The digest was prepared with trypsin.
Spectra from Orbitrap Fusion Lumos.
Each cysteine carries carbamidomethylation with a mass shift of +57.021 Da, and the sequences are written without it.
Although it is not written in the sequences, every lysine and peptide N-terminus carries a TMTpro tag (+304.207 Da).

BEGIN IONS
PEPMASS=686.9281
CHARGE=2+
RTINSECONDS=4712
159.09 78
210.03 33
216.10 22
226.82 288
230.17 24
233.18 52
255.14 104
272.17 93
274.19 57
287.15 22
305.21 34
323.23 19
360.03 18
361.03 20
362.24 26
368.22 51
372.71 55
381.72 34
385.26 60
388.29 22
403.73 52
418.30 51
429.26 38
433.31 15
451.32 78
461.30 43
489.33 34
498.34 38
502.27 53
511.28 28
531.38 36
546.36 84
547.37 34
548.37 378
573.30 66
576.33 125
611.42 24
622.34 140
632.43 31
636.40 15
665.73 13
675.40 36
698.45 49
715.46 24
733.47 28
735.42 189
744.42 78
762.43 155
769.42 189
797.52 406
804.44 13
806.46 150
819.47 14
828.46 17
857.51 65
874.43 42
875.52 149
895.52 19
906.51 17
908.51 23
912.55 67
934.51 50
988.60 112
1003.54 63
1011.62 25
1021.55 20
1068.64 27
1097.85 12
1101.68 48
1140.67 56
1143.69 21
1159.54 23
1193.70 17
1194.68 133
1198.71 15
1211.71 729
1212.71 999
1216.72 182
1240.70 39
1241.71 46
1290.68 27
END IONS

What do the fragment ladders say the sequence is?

The neutral mass is 1371.842 Da for the 2+ precursor at m/z 686.9281.

y ladder as read from the C-terminus, with water plus a proton (19.018) as the base:
y2 272.17: +253.15 = maybe P + R; order not shown
y3 385.26: +113.09 = L/I
y4 498.34: +113.08 = L/I
y5 611.42: +113.08 = L/I
y6 698.45: +87.03 = S
y7 797.52: +99.07 = V
y8 912.55: +115.03 = D
y9 1011.62: +99.07 = V
MH+ minus the last y ion: 361.23 = G with the terminal +304.21

b series, N-terminal residue first, counted from a proton (1.007):
b1 362.24: +361.23 = G with the terminal +304.21
b2 461.30: +99.06 = V
b3 576.33: +115.03 = D
b4 675.40: +99.07 = V
b5 762.43: +87.03 = S
b6 875.52: +113.09 = L/I
b7 988.60: +113.08 = L/I
b8 1101.68: +113.08 = L/I
Delta (MH+ - H2O - last b): 253.16 = maybe P + R; order not shown

Putting the steps together: GVDVSLLL[253.15]. This is not a full sequence. Each L may be isoleucine.

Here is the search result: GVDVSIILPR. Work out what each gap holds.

Gap 253.15 -> PR (253.154)
Whole peptide: calculated 1371.841 Da, measured 1371.842.

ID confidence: very strong, 99%
Peak annotations:
255.14,y(2)-NH3+
272.17,y(2)+
305.21,tag ion
362.24,b(1)+
385.26,y(3)+
433.31,a(2)+
461.30,b(2)+
498.34,y(4)+
576.33,b(3)+
611.42,y(5)+
675.40,b(4)+
698.45,y(6)+
744.42,b(5)-H2O+
762.43,b(5)+
797.52,y(7)+
857.51,b(6)-H2O+
875.52,b(6)+
895.52,y(8)-NH3+
912.55,y(8)+
988.60,b(7)+
1011.62,y(9)+
1101.68,b(8)+